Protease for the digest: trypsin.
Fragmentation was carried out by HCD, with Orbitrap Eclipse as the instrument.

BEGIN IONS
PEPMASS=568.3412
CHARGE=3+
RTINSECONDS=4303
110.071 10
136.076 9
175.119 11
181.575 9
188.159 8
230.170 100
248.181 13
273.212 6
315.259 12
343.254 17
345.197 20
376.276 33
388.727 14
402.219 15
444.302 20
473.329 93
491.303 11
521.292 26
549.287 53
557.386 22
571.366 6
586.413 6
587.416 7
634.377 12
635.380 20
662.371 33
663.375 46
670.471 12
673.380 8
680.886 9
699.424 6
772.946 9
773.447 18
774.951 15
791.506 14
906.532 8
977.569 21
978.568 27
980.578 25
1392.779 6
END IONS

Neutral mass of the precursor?
It is 1702.002 Da, since (m/z − 1.00728) × 3 gives that value.

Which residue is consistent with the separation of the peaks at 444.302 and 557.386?
The gap comes to 113.084. The residue that fits is leucine or isoleucine (L/I), residue mass 113.084.

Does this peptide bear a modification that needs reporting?
Yes: a TMT 6/10/11-plex tag on the N-terminus and a TMT 6/10/11-plex tag on K10.

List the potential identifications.
(+229.16)-LTILQEERDK(+229.16), 0.99

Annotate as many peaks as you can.
y1 at 376.276; y2 at 491.303; y4^2 at 388.727; y9^2 at 680.886; b1 at 343.254; b2 at 444.302; b3 at 557.386; b4 at 670.471; a1 at 315.259; whole tag at 230.170

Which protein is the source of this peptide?
Golgb1 protein (Golgb1, B2RWW2), residues 1530 to 1539.

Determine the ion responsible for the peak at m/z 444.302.
The ion b2 accounts for m/z 444.302: the first 2 residues (LT), charge 1+.

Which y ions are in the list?
y1, y2, y4 and y9.

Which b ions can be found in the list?
b1, b2, b3 and b4.